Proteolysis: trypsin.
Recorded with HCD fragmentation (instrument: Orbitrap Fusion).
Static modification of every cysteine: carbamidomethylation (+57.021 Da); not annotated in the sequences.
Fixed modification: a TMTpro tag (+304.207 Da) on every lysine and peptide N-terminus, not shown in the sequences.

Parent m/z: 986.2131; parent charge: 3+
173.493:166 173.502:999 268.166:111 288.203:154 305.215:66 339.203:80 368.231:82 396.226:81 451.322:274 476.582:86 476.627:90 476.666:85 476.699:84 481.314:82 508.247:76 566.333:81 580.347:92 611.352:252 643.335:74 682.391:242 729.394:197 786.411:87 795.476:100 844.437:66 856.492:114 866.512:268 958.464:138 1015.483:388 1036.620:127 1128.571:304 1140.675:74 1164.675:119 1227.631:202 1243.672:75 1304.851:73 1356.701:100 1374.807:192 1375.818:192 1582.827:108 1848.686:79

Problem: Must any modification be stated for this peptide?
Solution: Yes. Present: deamidation on N6.

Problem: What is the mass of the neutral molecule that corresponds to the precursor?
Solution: First m/z − 1.00728, then × 3: 2955.617 Da.

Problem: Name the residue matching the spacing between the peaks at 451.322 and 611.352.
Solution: Here the gap is 160.030, a match for cysteine (C) with carbamidomethylation with its residue mass of 160.031.

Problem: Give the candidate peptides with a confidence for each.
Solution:
1. NFYGGN(+0.98)GIVGAQVPLGAGIALACK, probability 95%

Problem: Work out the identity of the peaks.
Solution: [(451.32, "y1"), (611.35, "y2"), (682.39, "y3"), (795.48, "y4"), (866.51, "y5"), (1036.62, "y7"), (1164.68, "y9"), (1374.81, "y11"), (566.33, "b2"), (729.39, "b3"), (786.41, "b4"), (958.46, "b6"), (1015.48, "b7"), (1128.57, "b8"), (1227.63, "b9"), (1582.83, "b13"), (268.17, "internal-PLG"), (339.20, "internal-PLGA"), (396.23, "internal-AQVP"), (305.22, "cleaved tag"), (1375.82, "y11 iso1")]